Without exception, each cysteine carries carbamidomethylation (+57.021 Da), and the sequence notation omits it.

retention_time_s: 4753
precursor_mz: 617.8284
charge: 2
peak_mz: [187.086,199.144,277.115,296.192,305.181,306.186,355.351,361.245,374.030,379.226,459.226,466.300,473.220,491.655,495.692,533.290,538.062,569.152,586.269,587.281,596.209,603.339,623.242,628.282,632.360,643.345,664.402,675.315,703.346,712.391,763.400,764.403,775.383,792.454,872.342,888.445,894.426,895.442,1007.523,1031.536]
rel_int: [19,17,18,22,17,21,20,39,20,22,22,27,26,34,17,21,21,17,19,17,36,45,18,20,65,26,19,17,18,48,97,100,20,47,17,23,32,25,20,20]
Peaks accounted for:
ion	m/z
y3	305.18
internal MVLD	459.23
y5	533.29
b5-17	586.27
y6	632.36
y7	763.40
y9	1007.52
Best candidate: LNLMMVLDASK 0.99
PTMs: none; Chemical formula: C53H95N13O16S2; Precursor mass error: -3.1 ppm; Backbone bonds with an ion: 5 of 10; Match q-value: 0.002

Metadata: Peptides were generated by digestion with trypsin. Spectra from timsTOF Pro.